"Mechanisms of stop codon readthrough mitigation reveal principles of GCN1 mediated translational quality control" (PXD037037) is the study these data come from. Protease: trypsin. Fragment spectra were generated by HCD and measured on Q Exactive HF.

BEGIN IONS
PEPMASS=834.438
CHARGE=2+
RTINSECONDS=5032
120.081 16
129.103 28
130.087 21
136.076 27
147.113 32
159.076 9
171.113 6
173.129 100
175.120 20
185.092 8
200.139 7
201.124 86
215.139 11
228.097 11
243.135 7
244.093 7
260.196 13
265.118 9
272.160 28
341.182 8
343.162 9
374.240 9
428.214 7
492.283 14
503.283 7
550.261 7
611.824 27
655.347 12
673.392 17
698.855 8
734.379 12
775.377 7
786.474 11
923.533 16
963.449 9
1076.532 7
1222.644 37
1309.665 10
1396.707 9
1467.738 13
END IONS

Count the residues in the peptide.
It has 16 residues.

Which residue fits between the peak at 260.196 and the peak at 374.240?
For a gap of 114.044, the match is asparagine (N), with residue mass 114.043.

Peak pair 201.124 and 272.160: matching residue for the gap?
The observed gap, 71.036, agrees with the residue mass of alanine (A), 71.037.

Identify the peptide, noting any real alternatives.
SIASSPSDHLGIENIK
Estimated confidence: 99%

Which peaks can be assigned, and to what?
* 147.113 = y1 +K
* 260.196 = y2 +I
* 374.240 = y3 +N
* 503.283 = y4 +E
* 673.392 = y6 +GI
* 786.474 = y7 +L
* 923.533 = y8 +H
* 1222.644 = y11 +PSD
* 611.824 = y11(2+)
* 1309.665 = y12 +S
* 655.347 = y12(2+)
* 1396.707 = y13 +S
* 698.855 = y13(2+)
* 1467.738 = y14 +A
* 734.379 = y14(2+)
* 201.124 = b2 +SI
* 272.160 = b3 +A
* 129.103 = y1-18
* 130.087 = y1-17
* 341.182 = b4-18
* 428.214 = b5-18
* 173.129 = a2
* 159.076 = internal AS
* 171.113 = internal LG
* 185.092 = internal SP
* 215.139 = internal IE-28
* 243.135 = internal IE
* 244.093 = internal EN
* 343.162 = internal ASSP
* 550.261 = internal PSDHL

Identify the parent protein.
Nuclear Pore complex Protein (npp-3, Q21436, Caenorhabditis elegans), residues 301 to 316.

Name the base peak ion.
The signal at m/z 173.129 is annotated a2: the first 2 residues (SI), charge 1+, minus CO.

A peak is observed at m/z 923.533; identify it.
m/z 923.533 is identified as y8, representing the last 8 residues (HLGIENIK), charge 1+.

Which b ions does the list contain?
b2 and b3.